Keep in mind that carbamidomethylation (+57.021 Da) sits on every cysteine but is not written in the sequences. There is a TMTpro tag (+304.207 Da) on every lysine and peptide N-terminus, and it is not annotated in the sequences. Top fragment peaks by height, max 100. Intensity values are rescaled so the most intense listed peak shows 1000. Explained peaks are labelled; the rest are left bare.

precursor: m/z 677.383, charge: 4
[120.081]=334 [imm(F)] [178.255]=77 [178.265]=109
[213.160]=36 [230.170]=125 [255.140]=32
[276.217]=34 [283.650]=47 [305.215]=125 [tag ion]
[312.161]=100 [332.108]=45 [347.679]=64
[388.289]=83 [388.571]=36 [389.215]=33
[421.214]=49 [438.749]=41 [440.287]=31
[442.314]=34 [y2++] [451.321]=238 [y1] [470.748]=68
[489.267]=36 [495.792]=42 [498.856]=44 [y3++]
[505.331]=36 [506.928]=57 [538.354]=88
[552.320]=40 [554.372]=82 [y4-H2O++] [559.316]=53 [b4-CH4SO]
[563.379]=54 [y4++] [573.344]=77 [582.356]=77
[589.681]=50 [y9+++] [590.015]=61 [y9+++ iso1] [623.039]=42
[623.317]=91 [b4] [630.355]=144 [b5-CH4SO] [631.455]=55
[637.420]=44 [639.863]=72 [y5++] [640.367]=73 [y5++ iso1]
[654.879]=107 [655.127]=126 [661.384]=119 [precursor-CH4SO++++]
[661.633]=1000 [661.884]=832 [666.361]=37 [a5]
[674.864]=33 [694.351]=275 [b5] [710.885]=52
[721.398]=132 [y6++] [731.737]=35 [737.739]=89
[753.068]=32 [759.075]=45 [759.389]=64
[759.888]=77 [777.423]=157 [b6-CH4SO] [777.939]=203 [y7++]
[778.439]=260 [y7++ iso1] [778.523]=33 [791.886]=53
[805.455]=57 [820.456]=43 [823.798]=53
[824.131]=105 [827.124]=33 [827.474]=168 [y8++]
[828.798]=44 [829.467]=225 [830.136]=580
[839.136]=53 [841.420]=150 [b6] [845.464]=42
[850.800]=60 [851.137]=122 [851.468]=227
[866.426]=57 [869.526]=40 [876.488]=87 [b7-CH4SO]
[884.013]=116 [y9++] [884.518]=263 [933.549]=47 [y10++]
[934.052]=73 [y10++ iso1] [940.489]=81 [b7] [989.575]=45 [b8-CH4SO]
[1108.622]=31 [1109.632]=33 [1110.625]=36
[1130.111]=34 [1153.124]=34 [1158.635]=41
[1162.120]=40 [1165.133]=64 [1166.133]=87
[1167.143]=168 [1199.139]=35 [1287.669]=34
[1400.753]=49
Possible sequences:
1. GM[Oxidation]GGAFVLVLYDEIKK with a calcium ion in place of two protons (+37.947 Da); the site is not settled, strong, 90%
Neutral mass: 2705.503 Da

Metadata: Species: Mus musculus. Sample details: material: heart. Peptides were produced with trypsin as the protease. Fragment spectra were generated by HCD and measured on Orbitrap Fusion Lumos.